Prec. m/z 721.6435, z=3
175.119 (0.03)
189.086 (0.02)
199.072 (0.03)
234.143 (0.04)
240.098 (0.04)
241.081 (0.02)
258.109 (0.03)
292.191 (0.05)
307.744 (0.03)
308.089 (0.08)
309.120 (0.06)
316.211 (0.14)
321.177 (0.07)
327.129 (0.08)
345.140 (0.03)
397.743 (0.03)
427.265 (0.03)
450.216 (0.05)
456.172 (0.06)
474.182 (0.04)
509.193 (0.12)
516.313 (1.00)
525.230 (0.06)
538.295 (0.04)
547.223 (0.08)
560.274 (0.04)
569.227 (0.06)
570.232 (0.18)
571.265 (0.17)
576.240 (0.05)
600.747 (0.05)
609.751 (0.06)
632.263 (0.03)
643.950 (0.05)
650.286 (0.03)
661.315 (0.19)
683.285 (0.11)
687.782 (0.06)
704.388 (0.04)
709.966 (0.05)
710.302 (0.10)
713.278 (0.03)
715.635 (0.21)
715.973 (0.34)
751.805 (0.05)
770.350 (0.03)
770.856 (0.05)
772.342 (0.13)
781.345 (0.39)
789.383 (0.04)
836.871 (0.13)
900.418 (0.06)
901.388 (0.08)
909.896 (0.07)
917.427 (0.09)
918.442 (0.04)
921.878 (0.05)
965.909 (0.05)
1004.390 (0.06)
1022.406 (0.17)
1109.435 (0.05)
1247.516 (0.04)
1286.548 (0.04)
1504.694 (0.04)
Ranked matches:
- ESQEQPVSDSHQQPNESSK plus a sodium ion in place of a proton (+21.982 Da), site not determined (prob. 0.90)
Source protein: SPARC-like protein 1 (Sparcl1, P70663)
Taxon: Mus musculus
Observed mass: 2161.909 Da
What each peak is: 234.143 (y2); 321.177 (y3); 450.216 (y4); 661.315 (y6); 917.427 (y8); 571.265 (y10++); 683.285 (y12++); 781.345 (y14++); 909.896 (y16++); 345.140 (b3); 474.182 (b4); 1022.406 (b9); 1109.435 (b10); 687.782 (b12++); 751.805 (b13++); 921.878 (b16++); 772.342 (y7-NH3); 901.388 (y16-NH3++); 199.072 (b2-H2O); 327.129 (b3-H2O); 456.172 (b4-H2O); 1004.390 (b9-H2O); 189.086 (a2); 715.635 (parent-H2O+++); 715.973 (parent-NH3+++); 240.098 (QE-H2O internal); 258.109 (QE internal)

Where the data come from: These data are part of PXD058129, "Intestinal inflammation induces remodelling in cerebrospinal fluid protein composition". organism=Mus musculus. The sample: material: cerebrospinal fluid; extract: ENRICH-iST bead enrichment. Proteolytic enzyme: trypsin. The spectra were recorded on Q Exactive.